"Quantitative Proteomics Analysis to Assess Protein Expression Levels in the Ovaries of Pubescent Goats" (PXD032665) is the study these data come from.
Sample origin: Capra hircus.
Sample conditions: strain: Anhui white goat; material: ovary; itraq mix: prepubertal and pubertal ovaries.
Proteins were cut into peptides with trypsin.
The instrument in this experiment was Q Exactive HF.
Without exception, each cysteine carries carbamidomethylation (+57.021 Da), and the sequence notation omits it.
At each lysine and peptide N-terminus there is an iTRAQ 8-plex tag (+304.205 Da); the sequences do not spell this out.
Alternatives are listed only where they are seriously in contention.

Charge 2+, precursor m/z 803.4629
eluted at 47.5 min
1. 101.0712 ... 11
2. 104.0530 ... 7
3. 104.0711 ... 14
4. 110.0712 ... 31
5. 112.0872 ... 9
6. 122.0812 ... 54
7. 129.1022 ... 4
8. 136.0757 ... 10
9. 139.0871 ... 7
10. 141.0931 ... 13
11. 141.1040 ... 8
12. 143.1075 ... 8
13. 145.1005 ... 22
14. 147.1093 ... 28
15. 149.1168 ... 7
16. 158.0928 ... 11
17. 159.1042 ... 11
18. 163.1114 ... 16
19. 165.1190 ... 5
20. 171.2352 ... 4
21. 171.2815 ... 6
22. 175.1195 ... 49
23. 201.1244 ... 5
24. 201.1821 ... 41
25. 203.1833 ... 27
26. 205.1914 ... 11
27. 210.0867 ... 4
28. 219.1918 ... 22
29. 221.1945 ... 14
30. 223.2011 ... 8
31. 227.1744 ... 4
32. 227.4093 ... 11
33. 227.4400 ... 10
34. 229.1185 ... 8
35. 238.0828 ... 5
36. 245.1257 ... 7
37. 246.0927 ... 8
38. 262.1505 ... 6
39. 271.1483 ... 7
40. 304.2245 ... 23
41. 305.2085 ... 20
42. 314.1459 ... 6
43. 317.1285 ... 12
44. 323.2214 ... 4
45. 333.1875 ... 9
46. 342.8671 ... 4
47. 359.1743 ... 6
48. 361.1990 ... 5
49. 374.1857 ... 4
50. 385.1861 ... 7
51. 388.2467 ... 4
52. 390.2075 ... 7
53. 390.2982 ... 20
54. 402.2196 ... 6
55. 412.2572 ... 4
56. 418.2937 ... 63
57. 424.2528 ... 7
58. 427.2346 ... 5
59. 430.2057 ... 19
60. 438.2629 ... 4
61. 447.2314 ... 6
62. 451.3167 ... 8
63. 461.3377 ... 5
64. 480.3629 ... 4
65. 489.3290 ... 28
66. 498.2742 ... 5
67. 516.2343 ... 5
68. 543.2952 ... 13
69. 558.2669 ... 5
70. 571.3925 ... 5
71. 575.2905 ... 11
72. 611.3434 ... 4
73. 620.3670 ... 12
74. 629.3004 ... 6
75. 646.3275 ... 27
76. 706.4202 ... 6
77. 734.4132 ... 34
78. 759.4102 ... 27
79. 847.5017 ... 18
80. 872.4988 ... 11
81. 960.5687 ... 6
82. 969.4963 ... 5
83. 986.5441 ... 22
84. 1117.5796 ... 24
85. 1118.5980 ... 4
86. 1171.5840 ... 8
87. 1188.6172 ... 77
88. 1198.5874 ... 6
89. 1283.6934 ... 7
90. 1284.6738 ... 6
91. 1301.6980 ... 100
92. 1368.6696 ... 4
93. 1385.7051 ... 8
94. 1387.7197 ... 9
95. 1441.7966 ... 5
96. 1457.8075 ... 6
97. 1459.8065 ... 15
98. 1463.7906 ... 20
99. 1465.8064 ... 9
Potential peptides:
  LAMNILAQNASR: 90%
Modified residues: only the fixed ones | Calculated monoisotopic mass: 1604.8975 Da | Mass error: +8.5 ppm | Matched intensity: 43% | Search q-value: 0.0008 | Order not fixed by the main ion series: none
Marked peaks: 1188.6172 = y11, 418.2937 = b1, 175.1195 = y1, 734.4132 = b4, 489.3290 = b2, 646.3275 = y6, 759.4102 = y7, 1117.5796 = y10, 986.5441 = y9, 390.2982 = a1, 430.2057 = y4-17, 847.5017 = b5, 620.3670 = b3, 317.1285 = internal AMN, 158.0928 = y1-17, 872.4988 = y8, 575.2905 = y5, 101.0712 = imm(Q), 112.0872 = imm(R-17), 333.1875 = y3, 1171.5840 = y11-17, 385.1861 = internal AQNA, 245.1257 = y2-17, 104.0530 = imm(M), 359.1743 = internal MNI, 447.2314 = y4, 629.3004 = y6-17, 262.1505 = y2, 706.4202 = a4, 314.1459 = internal AQN, 558.2669 = y5-17, 969.4963 = y9-17, 461.3377 = a2, 412.2572 = internal NILA